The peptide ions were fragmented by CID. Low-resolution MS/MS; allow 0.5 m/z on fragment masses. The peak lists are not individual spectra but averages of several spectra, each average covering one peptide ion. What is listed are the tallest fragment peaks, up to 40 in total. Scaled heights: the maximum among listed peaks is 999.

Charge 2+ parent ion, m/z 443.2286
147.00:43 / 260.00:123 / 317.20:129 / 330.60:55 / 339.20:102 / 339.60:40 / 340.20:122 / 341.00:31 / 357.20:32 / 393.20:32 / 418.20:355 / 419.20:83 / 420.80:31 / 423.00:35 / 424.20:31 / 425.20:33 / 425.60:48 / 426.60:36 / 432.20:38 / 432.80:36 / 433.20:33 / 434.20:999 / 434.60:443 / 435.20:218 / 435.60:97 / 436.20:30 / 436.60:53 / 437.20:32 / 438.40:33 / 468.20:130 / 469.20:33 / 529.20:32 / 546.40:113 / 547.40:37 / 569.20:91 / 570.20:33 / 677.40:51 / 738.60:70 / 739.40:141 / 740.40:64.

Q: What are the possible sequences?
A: E[Glu->pyro-Glu]PMQTGIK
Certainty: 99%

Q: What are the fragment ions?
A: y1 (147.00); y2 (260.00); y3 (317.20); y4 (418.20); y5 (546.40); y6 (677.40); y6^2 (339.20); b3 (340.20); b4 (468.20); b5 (569.20); b7 (739.40); y5-17 (529.20); precursor-18^2 (434.20); y4 M+1 (419.20); b4 M+1 (469.20); y5 M+1 (547.40); b5 M+1 (570.20); b7 M+1 (740.40)

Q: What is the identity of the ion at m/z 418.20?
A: m/z 418.20 is due to y4, that is, the last 4 residues (TGIK), charge 1+.